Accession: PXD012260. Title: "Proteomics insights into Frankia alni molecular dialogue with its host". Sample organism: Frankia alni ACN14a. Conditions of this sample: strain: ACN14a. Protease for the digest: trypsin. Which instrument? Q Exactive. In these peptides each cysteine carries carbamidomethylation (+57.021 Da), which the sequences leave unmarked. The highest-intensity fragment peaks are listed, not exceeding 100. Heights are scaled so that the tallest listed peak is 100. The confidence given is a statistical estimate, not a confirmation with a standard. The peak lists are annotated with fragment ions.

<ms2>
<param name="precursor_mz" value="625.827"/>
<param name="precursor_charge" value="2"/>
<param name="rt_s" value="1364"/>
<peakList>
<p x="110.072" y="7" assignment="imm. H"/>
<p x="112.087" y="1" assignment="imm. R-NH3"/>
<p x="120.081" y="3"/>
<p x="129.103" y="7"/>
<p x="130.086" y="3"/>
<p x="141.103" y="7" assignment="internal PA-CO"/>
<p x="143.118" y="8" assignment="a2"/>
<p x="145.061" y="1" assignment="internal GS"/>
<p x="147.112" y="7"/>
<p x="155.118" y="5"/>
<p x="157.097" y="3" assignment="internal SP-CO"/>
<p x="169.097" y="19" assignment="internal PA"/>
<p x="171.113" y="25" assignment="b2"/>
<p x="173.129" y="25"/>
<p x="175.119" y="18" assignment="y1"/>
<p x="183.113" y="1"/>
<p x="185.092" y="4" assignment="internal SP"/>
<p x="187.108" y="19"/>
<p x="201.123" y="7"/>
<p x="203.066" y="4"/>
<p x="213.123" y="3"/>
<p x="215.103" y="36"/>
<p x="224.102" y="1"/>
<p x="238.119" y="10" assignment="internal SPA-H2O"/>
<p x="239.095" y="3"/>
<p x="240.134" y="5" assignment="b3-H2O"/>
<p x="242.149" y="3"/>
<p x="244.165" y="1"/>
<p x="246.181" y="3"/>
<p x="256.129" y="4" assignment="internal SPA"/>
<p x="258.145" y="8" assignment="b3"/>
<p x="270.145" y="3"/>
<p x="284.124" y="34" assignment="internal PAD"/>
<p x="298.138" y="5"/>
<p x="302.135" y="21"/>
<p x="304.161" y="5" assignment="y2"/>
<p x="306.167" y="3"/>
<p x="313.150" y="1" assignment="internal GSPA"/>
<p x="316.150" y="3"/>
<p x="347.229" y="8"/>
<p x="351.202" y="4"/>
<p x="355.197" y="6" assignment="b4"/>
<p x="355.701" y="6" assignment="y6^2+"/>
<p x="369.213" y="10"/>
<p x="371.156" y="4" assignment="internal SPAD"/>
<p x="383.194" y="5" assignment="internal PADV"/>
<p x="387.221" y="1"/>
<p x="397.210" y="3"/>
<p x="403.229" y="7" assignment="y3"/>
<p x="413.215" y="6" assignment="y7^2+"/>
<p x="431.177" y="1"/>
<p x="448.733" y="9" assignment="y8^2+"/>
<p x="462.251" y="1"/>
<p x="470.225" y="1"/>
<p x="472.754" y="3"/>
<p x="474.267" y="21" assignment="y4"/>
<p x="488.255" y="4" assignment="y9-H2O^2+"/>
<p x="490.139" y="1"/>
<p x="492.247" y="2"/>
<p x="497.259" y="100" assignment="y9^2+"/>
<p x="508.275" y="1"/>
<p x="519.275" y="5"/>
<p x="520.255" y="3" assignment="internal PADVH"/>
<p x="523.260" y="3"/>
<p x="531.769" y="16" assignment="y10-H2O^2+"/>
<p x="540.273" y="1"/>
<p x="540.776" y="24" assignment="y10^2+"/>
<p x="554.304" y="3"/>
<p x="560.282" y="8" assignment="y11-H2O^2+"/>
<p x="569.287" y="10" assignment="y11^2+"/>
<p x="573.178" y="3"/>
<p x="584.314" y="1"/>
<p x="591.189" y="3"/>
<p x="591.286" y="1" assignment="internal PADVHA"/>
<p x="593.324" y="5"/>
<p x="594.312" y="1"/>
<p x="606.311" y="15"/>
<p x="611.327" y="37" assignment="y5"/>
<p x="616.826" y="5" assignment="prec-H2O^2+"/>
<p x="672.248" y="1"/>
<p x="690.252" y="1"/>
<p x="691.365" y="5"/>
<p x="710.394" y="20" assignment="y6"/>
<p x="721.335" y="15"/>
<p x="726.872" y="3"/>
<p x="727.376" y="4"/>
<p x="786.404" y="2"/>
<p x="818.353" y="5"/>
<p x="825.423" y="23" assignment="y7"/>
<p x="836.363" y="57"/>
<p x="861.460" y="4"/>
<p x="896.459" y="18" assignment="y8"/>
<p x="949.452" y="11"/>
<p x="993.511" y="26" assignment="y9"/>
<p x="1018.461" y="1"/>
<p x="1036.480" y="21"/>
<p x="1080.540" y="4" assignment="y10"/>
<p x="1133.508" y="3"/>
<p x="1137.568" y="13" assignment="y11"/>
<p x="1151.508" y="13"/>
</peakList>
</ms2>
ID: IGSPADVHAVER
Match confidence: 99%
Molecular formula: C53H87N17O18 | Share of listed intensity explained: 58% | Bonds covered: 11 of 11 | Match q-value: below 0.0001 | Source protein: Citrate lyase beta subunit (citE, Q0REF5) | Residues: 86-97 | Taxon: Frankia alni | Neutral mass: 1249.639 Da
Likely interfering peptide: VDSIDDSGDTVK, charge 2, m/z 625.79; its peaks: y1 147.112, b2 215.103, y2 246.181, b3 302.135, y3 347.229, y5 519.275, y6 606.311, y7 721.335, y8 836.363, y9 949.452, y10 1036.480, y11 1151.508